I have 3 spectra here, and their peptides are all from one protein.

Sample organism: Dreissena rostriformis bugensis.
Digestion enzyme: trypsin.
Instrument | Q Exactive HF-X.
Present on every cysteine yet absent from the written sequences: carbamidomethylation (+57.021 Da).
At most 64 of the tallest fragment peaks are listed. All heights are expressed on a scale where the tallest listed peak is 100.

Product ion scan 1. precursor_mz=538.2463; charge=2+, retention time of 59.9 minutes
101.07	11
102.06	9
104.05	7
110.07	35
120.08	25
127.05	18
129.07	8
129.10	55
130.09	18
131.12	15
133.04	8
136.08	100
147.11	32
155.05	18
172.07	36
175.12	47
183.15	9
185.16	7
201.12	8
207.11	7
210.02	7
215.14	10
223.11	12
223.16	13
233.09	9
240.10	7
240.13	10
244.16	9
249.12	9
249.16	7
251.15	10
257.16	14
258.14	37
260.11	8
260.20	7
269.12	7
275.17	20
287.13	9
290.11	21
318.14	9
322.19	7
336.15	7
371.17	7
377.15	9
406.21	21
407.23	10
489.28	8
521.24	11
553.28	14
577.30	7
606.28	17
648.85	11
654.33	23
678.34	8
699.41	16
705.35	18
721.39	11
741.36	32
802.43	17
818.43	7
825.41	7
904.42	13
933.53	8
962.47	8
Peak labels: [(147.11, "y1 +K"), (275.17, "y2 +Q"), (406.21, "y3 +M"), (553.28, "y4 +F"), (654.33, "y5 +T"), (741.36, "y6 +S"), (904.42, "y7 +Y"), (172.07, "b2 +GN"), (129.10, "y1-18"), (130.09, "y1-17"), (257.16, "y2-18"), (258.14, "y2-17"), (155.05, "b2-17"), (318.14, "internal-STF-18"), (336.15, "internal-STF"), (101.07, "immonium Q"), (104.05, "immonium M"), (120.08, "immonium F"), (136.08, "immonium Y")]
Sequence: GNYSTFMQK
How sure: secure

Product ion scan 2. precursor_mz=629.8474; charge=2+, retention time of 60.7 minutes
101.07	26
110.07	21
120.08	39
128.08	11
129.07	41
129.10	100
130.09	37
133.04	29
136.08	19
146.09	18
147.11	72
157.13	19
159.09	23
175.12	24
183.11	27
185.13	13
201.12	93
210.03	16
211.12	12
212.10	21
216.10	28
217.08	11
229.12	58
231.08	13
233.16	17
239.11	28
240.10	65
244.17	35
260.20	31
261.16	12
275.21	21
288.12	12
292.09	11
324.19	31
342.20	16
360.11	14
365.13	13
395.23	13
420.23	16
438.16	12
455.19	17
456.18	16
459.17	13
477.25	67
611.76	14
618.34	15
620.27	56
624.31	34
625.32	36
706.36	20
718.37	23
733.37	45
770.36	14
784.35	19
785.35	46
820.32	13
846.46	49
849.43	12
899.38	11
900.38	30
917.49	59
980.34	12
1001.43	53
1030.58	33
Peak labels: [(147.11, "y1 +K"), (275.21, "y2 +K"), (618.34, "y5 +DEV"), (733.37, "y6 +D"), (846.46, "y7 +I"), (917.49, "y8 +A"), (1030.58, "y9 +L"), (229.12, "b2 +EV"), (342.20, "b3 +L"), (129.10, "y1-18"), (130.09, "y1-17"), (324.19, "b3-18"), (395.23, "b4-18"), (201.12, "a2"), (459.17, "internal-DDEV")]
Sequence: EVLAIDDEVKK
How sure: secure

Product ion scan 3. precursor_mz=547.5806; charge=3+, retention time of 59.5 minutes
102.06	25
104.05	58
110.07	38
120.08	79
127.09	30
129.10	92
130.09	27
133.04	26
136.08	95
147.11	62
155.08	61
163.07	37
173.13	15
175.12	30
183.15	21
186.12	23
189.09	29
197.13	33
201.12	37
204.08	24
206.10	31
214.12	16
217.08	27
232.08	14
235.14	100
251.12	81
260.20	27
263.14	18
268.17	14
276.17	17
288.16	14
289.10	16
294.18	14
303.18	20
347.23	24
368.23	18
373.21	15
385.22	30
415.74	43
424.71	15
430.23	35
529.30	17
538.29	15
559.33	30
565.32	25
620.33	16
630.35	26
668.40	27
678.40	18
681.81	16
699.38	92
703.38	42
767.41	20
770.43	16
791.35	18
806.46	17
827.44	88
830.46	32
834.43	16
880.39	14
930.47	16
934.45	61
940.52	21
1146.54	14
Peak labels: [(147.11, "y1 +K"), (373.21, "y3 +PE"), (430.23, "y4 +G"), (529.30, "y5 +V"), (630.35, "y6 +T"), (767.41, "y7 +H"), (930.47, "y8 +Y"), (1146.54, "y10 +SE"), (681.81, "y12^2 +SE"), (129.10, "y1-18"), (130.09, "y1-17"), (251.12, "a2"), (102.06, "immonium E"), (104.05, "immonium M"), (110.07, "immonium H"), (120.08, "immonium F"), (136.08, "immonium Y")]
Sequence: MFSESEYHTVGPEK
How sure: secure

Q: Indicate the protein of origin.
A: glutamine--fructose-6-phosphate transaminase (isomerizing) (DPMN_029945, A0A9D4RHL1, Dreissena polymorpha).

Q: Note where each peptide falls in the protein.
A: MFSESEYHTVGPEK (210-223), GNYSTFMQK (302-310), EVLAIDDEVKK (502-512).

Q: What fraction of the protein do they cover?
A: The peptides cover 34 of the 663 residues, i.e. 5%.